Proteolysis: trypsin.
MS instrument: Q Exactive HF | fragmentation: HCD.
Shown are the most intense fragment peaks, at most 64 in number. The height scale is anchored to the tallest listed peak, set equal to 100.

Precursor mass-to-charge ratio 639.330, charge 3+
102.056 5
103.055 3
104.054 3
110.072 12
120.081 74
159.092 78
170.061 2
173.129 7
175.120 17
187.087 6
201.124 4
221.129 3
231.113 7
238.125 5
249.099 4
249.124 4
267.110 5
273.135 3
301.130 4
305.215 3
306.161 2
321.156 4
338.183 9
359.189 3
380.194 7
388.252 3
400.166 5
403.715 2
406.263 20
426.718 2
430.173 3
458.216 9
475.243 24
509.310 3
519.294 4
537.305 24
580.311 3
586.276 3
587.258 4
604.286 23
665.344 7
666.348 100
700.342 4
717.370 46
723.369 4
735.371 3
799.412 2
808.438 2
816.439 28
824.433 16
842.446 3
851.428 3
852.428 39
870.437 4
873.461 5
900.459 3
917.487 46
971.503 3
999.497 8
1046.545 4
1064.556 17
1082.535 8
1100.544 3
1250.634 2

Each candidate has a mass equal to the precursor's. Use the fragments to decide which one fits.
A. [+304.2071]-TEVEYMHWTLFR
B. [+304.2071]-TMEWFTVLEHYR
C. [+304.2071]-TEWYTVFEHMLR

B, namely [+304.2071]-TMEWFTVLEHYR. The counts of b and y ions that match are 2 for A, 17 for B and 2 for C.

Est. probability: 0.99
Matched peaks: 102.056: immonium E, 104.054: immonium M, 110.072: immonium H, 120.081: immonium F, 159.092: immonium W, 173.129: int. TV-CO, 175.120: y1, 201.124: int. TV, 221.129: int. FT-CO, 231.113: int. FT-H2O, 238.125: y3 2+, 249.099: int. EH-H2O, 249.124: int. FT, 267.110: int. EH, 273.135: int. HY-CO, 301.130: int. HY, 305.215: cleaved tag, 321.156: y2-NH3, 338.183: y2, 359.189: y5 2+, 380.194: int. LEH, 406.263: b1, 430.173: int. EHY, 458.216: y3-NH3, 475.243: y3, 509.310: a2, 519.294: b2-H2O, 537.305: b2, 586.276: y4-H2O, 587.258: y4-NH3, 604.286: y4, 666.348: b3, 700.342: y5-NH3, 717.370: y5, 799.412: y6-NH3, 816.439: y6, 824.433: a4, 852.428: b4, 900.459: y7-NH3, 917.487: y7, 971.503: a5, 999.497: b5, 1046.545: y8-H2O, 1064.556: y8, 1082.535: b6-H2O, 1100.544: b6, 1250.634: y9